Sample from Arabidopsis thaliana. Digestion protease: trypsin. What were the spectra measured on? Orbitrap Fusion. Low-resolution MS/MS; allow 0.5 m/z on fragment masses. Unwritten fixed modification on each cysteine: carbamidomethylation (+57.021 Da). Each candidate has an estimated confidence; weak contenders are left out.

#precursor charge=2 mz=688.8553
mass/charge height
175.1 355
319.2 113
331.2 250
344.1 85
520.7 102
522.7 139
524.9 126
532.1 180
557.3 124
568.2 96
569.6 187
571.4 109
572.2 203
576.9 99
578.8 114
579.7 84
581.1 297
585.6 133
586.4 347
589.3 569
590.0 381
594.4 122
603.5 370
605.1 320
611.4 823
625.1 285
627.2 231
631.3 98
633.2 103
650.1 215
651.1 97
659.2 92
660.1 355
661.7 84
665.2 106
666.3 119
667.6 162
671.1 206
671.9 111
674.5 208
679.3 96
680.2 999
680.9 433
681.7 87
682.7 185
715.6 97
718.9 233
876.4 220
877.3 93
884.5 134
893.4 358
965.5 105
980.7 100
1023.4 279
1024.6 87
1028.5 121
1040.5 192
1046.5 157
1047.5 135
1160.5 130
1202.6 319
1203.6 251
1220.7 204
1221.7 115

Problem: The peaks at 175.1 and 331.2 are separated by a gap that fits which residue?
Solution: The spacing comes out at 156.1. That corresponds to arginine (R), residue mass 156.1.

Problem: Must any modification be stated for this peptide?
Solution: No, there is none to report.

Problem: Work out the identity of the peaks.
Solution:
- y1, 175.1
- b3-H2O, 319.2
- y2, 331.2
- y9^2+, 520.7
- a5, 557.3
- b5-NH3, 568.2
- y10^2+, 589.3
- prec-H2O^2+, 680.2
- y8-NH3, 876.4
- y8-NH3 iso1, 877.3
- y8, 893.4
- y9-NH3, 1023.4
- b10-H2O, 1028.5
- y9, 1040.5
- b10, 1046.5
- y10-NH3, 1160.5
- b11, 1202.6
- b11 iso1, 1203.6

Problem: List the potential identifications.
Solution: KAHFTASSSERR, 99%